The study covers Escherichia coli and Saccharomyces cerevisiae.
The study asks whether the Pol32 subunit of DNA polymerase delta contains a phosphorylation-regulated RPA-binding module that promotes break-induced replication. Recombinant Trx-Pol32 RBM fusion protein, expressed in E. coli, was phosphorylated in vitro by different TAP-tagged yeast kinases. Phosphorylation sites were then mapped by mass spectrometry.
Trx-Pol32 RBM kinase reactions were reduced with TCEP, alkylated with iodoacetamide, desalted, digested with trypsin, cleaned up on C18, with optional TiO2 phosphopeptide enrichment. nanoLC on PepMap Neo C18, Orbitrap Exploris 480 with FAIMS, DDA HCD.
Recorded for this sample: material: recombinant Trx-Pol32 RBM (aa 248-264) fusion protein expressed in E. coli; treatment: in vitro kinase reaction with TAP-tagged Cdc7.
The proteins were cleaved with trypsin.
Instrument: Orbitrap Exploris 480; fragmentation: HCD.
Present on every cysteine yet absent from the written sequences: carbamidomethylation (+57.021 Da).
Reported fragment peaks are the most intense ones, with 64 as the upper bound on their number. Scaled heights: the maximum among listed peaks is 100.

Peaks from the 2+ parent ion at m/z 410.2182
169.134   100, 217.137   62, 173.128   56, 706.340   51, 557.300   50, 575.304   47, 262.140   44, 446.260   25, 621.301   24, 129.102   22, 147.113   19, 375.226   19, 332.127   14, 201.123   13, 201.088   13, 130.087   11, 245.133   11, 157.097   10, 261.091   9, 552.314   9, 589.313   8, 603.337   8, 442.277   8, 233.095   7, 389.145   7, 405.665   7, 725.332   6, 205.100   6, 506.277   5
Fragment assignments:
* 147.11 = y1 +K
* 262.14 = y2 +D
* 375.23 = y3 +L
* 446.26 = y4 +A
* 575.30 = y5 +E
* 706.34 = y6 +M
* 245.13 = b2 +LM
* 129.10 = y1-H2O
* 130.09 = y1-NH3
* 557.30 = y5-H2O
* 217.14 = a2
* 201.09 = internal EA
* 233.10 = internal ME-CO
* 261.09 = internal ME
* 332.13 = internal MEA
Top candidate: LMEALDK
Probability: 99%
Formula: C35H62N8O12S | Calculated mass: 818.4208 Da | Mass error: +1.3 ppm | Share of listed intensity explained: 60% | Backbone bonds with an ion: 6 of 6 | From protein: Intermembrane transport protein PqiB (pqiB, P43671) | Position in protein: 421-427 | Measured neutral mass: 818.422 Da | Order not shown by the fragments: none